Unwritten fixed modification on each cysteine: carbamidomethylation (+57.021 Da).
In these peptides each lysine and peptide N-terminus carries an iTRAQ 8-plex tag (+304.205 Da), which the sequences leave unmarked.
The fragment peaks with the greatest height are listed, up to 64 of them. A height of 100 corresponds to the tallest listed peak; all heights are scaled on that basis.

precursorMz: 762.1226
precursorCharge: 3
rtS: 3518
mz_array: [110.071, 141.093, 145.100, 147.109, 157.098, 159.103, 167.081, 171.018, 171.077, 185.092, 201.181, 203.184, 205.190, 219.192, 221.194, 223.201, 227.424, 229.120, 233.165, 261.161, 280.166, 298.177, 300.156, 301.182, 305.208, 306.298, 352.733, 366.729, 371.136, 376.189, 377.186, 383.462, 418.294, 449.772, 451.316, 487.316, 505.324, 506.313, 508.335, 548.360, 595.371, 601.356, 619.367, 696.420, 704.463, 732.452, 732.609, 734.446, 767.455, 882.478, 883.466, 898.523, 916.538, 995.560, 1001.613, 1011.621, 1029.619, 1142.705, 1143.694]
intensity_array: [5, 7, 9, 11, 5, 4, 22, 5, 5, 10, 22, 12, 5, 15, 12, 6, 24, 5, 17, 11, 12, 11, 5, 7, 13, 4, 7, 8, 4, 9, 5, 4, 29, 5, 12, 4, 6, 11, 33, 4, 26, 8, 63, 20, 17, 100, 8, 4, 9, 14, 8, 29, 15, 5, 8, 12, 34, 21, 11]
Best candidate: ISNIPSLIFLDATSGK
Confidence: 90%
Calculated mass: 2283.3300 Da
Error: +7.0 ppm
Backbone bonds with an ion: 14 of 15
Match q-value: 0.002
Observed mass: 2283.346 Da
Residues whose order the peaks leave open: P5-S6
What each peak is: {"157.098": "PS-CO internal", "167.081": "PS-H2O internal", "185.092": "PS internal", "280.166": "IPS-H2O internal", "298.177": "IPS internal", "300.156": "LDA internal", "305.208": "tag ion", "418.294": "b1", "451.316": "y1", "487.316": "b2-H2O", "505.324": "b2", "508.335": "y2", "595.371": "y3", "601.356": "b3-H2O", "619.367": "b3", "696.420": "y4", "732.452": "b4", "767.455": "y5", "882.478": "y6", "898.523": "b6-H2O", "916.538": "b6", "995.560": "y7", "1011.621": "b7-H2O", "1029.619": "b7", "1142.705": "b8"}

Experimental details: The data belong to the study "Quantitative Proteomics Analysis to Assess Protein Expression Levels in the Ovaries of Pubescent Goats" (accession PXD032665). Taxon: Capra hircus. Proteins were digested with trypsin. The data come from Q Exactive HF.